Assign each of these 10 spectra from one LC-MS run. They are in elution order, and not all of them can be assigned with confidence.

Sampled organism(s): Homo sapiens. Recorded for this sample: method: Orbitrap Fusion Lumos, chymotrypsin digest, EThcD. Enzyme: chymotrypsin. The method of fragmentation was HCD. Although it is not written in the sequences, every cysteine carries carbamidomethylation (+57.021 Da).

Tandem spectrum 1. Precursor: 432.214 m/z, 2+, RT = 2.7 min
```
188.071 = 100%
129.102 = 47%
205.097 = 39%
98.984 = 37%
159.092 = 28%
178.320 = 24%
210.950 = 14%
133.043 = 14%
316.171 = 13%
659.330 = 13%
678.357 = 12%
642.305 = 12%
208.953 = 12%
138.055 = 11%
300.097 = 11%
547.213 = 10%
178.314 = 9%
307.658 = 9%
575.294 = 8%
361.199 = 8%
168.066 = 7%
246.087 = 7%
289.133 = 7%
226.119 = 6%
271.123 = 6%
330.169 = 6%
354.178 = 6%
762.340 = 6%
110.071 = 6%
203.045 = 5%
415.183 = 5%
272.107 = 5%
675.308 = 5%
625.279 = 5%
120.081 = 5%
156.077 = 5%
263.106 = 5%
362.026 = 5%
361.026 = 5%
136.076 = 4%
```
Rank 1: unassigned

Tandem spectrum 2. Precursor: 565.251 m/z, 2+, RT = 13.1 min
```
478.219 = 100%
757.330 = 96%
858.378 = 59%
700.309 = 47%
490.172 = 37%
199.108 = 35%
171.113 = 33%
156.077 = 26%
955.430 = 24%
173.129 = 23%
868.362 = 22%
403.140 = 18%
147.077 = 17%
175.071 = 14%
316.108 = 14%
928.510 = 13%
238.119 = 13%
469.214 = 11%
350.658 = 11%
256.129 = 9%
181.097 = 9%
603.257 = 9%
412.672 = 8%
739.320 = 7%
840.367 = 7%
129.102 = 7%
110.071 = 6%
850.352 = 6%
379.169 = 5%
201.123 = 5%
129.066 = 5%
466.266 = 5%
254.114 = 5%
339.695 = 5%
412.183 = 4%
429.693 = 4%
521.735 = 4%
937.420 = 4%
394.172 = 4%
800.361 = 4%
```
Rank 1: SSPTGPLSSCH - very strong, 99%
Chemical formula: C45H72N14O18S | Protein: IgGFc-binding protein (FCGBP, Q9Y6R7) | Protein's organism: Homo sapiens | Peptide ends: one end was not made by the enzyme
Matched peaks: 156.08 (y(1)) | 316.11 (y(2)) | 403.14 (y(3)) | 490.17 (y(4)) | 603.26 (y(5)) | 700.31 (y(6)) | 350.66 (y(6) 2+) | 757.33 (y(7)) | 379.17 (y(7) 2+) | 858.38 (y(8)) | 429.69 (y(8) 2+) | 955.43 (y(9)) | 478.22 (y(9) 2+) | 521.74 (y(10) 2+) | 175.07 (b(2)) | 739.32 (y(7)-H2O) | 840.37 (y(8)-H2O) | 937.42 (y(9)-H2O) | 469.21 (y(9)-H2O 2+) | 254.11 (b(3)-H2O) | 412.18 (b(5)-H2O) | 147.08 (a(2)) | 171.11 (internal PT-CO) | 173.13 (internal LS-CO) | 181.10 (internal PT-H2O) | 199.11 (internal PT) | 201.12 (internal LS) | 238.12 (internal PTG-H2O) | 256.13 (internal PTG) | 466.27 (internal PTGPL) | 110.07 (immonium H)

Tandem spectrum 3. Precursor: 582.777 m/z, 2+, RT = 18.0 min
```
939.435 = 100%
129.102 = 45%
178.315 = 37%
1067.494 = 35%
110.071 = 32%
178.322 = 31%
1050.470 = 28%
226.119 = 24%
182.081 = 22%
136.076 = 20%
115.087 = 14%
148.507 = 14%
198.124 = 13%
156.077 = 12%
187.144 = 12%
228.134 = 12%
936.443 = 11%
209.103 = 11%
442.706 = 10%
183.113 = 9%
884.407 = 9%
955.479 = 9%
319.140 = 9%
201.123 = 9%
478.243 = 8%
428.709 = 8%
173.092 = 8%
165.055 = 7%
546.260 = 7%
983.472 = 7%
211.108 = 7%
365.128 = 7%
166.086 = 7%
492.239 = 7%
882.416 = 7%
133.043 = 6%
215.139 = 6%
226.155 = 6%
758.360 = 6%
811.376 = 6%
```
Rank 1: PQGAVRDCVY - very strong, 99%
Chemical formula: C49H77N15O16S | Protein: IgGFc-binding protein (FCGBP, Q9Y6R7) | Protein's organism: Homo sapiens | Peptide ends: one end was not made by the enzyme
Matched peaks: 182.08 (y(1)) | 811.38 (y(6)) | 882.42 (y(7)) | 939.44 (y(8)) | 1067.49 (y(9)) | 226.12 (b(2)) | 884.41 (b(8)) | 442.71 (b(8) 2+) | 983.47 (b(9)) | 492.24 (b(9) 2+) | 1050.47 (y(9)-NH3) | 198.12 (a(2)) | 955.48 (a(9)) | 228.13 (internal GAV) | 133.04 (immonium C(cam)) | 136.08 (immonium Y)

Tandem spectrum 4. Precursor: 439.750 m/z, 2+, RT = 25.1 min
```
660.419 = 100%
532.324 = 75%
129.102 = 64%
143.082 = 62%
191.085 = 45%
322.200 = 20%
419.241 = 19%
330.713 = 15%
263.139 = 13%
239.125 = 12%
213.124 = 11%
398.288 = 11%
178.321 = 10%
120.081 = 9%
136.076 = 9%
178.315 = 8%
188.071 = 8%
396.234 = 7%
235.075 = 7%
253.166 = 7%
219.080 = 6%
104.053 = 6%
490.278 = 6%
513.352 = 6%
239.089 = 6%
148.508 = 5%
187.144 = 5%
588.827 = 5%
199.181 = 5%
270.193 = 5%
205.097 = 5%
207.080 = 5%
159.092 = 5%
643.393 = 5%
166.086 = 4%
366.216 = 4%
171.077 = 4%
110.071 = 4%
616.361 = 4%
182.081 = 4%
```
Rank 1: SMKIRPF - very strong, 99%
Chemical formula: C40H67N11O9S | Protein: Fibrinogen beta chain (FGB, P02675) | Protein's organism: Homo sapiens | Peptide ends: one end was not made by the enzyme
Matched peaks: 166.09 (y(1)) | 263.14 (y(2)) | 419.24 (y(3)) | 532.32 (y(4)) | 660.42 (y(5)) | 330.71 (y(5) 2+) | 396.23 (y(6) 2+) | 219.08 (b(2)) | 616.36 (b(5)) | 643.39 (y(5)-NH3) | 322.20 (y(5)-NH3 2+) | 191.09 (a(2)) | 270.19 (internal IR) | 398.29 (internal KIR) | 104.05 (immonium M) | 120.08 (immonium F)

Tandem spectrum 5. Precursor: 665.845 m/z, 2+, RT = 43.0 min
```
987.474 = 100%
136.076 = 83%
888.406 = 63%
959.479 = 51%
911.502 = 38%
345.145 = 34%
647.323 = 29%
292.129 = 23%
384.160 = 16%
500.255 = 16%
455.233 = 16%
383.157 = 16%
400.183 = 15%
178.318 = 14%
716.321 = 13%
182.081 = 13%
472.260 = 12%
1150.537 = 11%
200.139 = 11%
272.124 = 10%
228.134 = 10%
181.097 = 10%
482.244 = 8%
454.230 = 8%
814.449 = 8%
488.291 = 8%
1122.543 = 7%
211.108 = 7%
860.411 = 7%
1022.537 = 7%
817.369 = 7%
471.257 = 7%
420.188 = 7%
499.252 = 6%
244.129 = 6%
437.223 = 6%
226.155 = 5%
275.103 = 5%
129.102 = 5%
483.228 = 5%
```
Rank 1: YQQPPGTAPKLM - strong, 90%
Chemical formula: C60H95N15O17S | Protein: Immunoglobulin lambda variable 2-18 (IGLV2-18, A0A075B6J9) | Protein's organism: Homo sapiens | Peptide ends: one end was not made by the enzyme
Matched peaks: 488.29 (y(4)) | 814.45 (y(8)) | 911.50 (y(9)) | 292.13 (b(2)) | 420.19 (b(3)) | 1022.54 (y(10)-NH3) | 275.10 (b(2)-NH3) | 136.08 (immonium Y)

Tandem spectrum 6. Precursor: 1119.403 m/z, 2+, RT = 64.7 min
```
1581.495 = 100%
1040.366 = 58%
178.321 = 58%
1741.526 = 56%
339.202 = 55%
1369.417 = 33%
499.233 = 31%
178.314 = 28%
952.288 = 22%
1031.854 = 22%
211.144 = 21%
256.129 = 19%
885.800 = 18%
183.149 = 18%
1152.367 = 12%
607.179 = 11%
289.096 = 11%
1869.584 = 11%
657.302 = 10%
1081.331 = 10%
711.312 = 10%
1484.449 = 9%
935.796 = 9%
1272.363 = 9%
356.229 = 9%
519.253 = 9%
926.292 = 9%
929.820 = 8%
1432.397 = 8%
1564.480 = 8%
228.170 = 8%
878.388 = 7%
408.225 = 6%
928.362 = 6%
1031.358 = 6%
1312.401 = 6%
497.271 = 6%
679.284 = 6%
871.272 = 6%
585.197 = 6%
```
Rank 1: SAPLQCPDGCAEGCQCDSGF, carrying a sodium ion in place of a proton (+21.982 Da) at an undetermined site - strong, 90%
Protein: IgGFc-binding protein (FCGBP, Q9Y6R7) | Protein's organism: Homo sapiens
Matched peaks: 607.18 (y(5)) | 952.29 (y(8)) | 1081.33 (y(9)) | 1152.37 (y(10)) | 1312.40 (y(11)) | 1369.42 (y(12)) | 1484.45 (y(13)) | 1581.50 (y(14)) | 1741.53 (y(15)) | 1869.58 (y(16)) | 256.13 (b(3)) | 497.27 (b(5)) | 657.30 (b(6)) | 1564.48 (y(14)-NH3) | 183.15 (internal PL-CO) | 211.14 (internal PL) | 289.10 (internal QC) | 339.20 (internal PLQ) | 499.23 (internal PLQC) | 711.31 (internal PLQCPD)

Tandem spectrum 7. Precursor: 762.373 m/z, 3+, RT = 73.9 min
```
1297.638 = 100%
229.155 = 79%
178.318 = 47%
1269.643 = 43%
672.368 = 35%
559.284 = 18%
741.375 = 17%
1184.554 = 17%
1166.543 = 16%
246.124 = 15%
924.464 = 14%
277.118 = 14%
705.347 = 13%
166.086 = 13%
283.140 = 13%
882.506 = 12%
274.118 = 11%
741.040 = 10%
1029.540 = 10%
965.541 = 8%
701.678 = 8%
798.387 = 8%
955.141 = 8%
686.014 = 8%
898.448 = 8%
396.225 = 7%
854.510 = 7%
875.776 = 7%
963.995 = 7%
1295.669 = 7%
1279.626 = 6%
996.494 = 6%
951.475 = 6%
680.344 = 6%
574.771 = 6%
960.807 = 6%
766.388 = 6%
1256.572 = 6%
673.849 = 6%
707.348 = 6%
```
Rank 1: RSVSELPIM[Oxidation]HQDWLN[Ammonia-loss]GKEF - very weak, 35%
Matched peaks: 166.09 (y(1)) | 1256.57 (y(10)) | 559.28 (b(5)) | 672.37 (b(6)) | 882.51 (b(8)) | 1029.54 (b(9)) | 705.35 (b(12) 2+) | 798.39 (b(13) 2+) | 277.12 (y(2)-H2O) | 965.54 (b(9)-CH4SO) | 854.51 (a(8)) | 741.04 (prec-CH4SO 3+) | 283.14 (internal N[Ammonia-loss]GK) | 396.23 (internal LN[Ammonia-loss]GK) | 741.38 (prec-CH4SO 3+ iso1)

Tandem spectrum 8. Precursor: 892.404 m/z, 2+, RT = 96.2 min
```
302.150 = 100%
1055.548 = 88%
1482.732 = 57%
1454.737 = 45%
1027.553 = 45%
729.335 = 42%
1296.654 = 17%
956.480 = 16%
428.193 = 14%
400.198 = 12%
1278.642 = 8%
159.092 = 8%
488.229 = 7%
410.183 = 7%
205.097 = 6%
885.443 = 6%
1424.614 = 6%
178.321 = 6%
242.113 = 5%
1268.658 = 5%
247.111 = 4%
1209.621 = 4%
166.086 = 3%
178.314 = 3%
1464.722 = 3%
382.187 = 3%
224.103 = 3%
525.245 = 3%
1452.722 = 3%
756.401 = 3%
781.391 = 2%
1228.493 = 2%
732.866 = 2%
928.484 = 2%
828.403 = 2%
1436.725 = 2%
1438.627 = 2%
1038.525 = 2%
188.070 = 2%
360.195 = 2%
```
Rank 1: no reliable match

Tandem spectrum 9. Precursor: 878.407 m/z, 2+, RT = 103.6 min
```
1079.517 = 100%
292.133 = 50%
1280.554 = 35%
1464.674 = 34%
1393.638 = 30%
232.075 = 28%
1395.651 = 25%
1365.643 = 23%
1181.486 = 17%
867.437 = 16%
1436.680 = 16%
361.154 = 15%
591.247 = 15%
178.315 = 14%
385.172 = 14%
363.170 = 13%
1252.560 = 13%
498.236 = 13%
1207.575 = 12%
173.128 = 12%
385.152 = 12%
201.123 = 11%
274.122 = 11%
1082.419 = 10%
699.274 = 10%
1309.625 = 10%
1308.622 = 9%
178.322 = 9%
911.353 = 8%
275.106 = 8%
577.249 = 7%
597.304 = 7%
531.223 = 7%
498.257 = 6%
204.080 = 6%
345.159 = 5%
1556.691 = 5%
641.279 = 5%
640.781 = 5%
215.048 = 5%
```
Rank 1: SLCSTQPDGNVVIACL with a sodium ion in place of a proton (+21.982 Da) (unlocalised) - strong, 90%
Protein: Immunoglobulin heavy constant alpha 1 (IGHA1, P01876) | Protein's organism: Homo sapiens
Matched peaks: 292.13 (y(2)) | 363.17 (y(3)) | 1079.52 (y(10)) | 1207.58 (y(11)) | 1308.62 (y(12)) | 1395.65 (y(13)) | 201.12 (b(2)) | 361.15 (b(3)) | 911.35 (b(8)) | 1082.42 (b(10)) | 1181.49 (b(11)) | 1280.55 (b(12)) | 1393.64 (b(13)) | 1464.67 (b(14)) | 274.12 (y(2)-H2O) | 345.16 (y(3)-H2O) | 531.22 (b(5)-H2O) | 173.13 (a(2)) | 1252.56 (a(12)) | 1365.64 (a(13)) | 1436.68 (a(14)) | 204.08 (internal AC-CO) | 232.08 (internal AC) | 1309.63 (y(12) iso1)

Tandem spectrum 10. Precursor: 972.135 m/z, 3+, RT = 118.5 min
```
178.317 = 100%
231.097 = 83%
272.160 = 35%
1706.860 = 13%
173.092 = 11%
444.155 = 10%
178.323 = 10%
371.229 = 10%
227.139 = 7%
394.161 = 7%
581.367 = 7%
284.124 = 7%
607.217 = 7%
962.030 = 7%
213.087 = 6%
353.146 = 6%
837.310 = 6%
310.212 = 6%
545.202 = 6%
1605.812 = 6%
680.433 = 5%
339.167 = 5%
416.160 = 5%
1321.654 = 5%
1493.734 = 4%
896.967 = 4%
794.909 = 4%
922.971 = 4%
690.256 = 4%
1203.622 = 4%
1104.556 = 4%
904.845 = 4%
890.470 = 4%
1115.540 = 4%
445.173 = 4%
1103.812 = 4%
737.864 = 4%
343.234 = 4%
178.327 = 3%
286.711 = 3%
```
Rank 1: TAVVPLVYGGETKM[Oxidation]VETALTPDACYPD via the M+1 peak - strong, 90%
Chemical formula: C128H201N29O44S2 | Protein: Immunoglobulin J chain (JCHAIN, P01591) | Protein's organism: Homo sapiens
Matched peaks: 231.10 (y(2)) | 394.16 (y(3)) | 837.31 (y(7)) | 173.09 (b(2)) | 272.16 (b(3)) | 371.23 (b(4)) | 581.37 (b(6)) | 680.43 (b(7)) | 213.09 (y(2)-H2O) | 607.22 (y(5)-H2O) | 922.97 (b(18)-H2O 2+) | 343.23 (a(4)) | 284.12 (internal PDA) | 310.21 (internal VPL) | 444.16 (internal PDAC)